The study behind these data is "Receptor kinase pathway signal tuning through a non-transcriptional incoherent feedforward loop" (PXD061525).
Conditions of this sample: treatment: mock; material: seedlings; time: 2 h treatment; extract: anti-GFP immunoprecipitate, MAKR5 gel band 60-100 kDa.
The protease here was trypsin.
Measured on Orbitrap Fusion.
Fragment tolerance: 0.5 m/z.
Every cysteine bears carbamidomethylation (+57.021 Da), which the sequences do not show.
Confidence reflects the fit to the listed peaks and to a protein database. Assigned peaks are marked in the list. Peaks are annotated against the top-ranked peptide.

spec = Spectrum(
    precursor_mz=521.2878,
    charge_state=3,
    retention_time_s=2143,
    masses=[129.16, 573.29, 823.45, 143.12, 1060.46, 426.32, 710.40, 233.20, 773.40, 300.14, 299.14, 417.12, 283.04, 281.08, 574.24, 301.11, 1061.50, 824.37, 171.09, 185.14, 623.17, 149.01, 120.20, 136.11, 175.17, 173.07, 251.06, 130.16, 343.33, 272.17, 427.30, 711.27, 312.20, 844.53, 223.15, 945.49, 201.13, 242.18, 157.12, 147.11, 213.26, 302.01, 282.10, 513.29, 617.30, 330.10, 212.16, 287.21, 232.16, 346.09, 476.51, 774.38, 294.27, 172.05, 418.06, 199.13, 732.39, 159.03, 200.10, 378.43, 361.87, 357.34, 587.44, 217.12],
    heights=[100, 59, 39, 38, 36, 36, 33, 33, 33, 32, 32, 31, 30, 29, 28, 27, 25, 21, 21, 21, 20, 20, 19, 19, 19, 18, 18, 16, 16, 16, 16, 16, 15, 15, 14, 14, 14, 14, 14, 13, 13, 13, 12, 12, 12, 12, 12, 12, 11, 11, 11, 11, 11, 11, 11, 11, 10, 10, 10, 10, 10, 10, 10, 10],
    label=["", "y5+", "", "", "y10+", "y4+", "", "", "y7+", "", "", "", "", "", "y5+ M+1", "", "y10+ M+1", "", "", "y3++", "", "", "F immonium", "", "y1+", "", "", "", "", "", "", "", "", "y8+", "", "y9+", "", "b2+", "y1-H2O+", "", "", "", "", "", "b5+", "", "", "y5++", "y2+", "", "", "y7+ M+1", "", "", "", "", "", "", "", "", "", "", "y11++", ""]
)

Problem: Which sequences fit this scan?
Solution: LKFIDTASIFGHGR 99%

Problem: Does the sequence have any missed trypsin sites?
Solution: Number missed: 1, directly after K2.

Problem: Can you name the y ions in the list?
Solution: y1, y2, y3, y4, y5, y7, y8, y9, y10 and y11.